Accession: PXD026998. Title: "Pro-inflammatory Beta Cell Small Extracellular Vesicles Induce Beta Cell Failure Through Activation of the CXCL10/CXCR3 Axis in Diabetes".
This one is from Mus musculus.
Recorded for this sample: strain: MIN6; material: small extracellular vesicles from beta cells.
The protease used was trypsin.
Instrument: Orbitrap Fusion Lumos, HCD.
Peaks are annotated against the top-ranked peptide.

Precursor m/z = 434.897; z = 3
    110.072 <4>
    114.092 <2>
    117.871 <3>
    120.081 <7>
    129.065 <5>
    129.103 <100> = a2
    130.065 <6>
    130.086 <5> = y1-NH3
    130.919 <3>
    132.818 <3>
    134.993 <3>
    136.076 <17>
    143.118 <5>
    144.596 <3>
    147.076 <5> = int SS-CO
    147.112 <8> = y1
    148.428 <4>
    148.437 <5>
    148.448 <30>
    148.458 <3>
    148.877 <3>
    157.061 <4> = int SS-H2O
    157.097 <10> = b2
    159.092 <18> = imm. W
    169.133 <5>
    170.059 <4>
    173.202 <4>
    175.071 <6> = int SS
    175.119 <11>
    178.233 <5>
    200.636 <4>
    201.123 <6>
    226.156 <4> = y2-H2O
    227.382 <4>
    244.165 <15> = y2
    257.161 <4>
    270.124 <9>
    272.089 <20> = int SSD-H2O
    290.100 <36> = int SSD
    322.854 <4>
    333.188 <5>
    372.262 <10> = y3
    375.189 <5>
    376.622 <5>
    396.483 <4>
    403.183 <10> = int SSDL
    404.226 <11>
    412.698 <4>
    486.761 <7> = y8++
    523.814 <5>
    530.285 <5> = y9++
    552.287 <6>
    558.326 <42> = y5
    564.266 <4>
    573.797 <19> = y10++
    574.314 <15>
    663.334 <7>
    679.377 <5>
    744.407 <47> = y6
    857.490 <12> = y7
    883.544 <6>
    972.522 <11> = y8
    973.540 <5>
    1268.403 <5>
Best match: GVSSDLWGEKPK, 99%
Modifications: none
Molecular formula: C58H91N15O19
Backbone bonds with an ion: 9 of 11
Neutral mass: 1301.669 Da